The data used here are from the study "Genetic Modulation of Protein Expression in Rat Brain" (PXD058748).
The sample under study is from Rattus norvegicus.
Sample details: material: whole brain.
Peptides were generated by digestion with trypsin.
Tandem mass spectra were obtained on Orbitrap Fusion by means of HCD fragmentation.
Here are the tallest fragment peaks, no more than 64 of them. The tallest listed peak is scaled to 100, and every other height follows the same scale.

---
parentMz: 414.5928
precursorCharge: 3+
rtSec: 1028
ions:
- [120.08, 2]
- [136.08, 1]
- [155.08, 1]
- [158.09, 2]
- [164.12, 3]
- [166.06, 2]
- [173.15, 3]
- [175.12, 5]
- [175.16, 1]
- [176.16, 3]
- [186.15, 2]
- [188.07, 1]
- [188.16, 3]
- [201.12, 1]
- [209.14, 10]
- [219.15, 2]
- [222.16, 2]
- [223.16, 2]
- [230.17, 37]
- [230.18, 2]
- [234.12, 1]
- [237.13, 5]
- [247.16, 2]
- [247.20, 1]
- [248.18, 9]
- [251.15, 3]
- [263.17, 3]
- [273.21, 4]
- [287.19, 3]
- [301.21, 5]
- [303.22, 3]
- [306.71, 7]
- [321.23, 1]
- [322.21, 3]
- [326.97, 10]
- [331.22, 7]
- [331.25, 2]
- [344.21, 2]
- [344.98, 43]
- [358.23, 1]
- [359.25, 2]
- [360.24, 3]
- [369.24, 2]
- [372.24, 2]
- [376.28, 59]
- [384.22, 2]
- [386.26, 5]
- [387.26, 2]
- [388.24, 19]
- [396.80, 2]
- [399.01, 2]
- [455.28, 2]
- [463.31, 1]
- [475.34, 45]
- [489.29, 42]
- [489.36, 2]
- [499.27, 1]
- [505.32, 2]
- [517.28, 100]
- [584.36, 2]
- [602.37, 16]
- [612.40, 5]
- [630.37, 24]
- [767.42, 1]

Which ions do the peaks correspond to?
376.28 y1
475.34 y2
612.40 y3
306.71 y3^2+
331.22 b1
388.24 b2
517.28 b3
630.37 b4
767.42 b5
384.22 b5^2+
359.25 y1-NH3
499.27 b3-H2O
303.22 a1
360.24 a2
489.29 a3
602.37 a4
209.14 int HV-CO
223.16 int IH-CO
237.13 int HV
251.15 int IH
230.17 whole tag

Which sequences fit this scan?
[TMT6plex]-TGEIHVK[TMT6plex] [98%]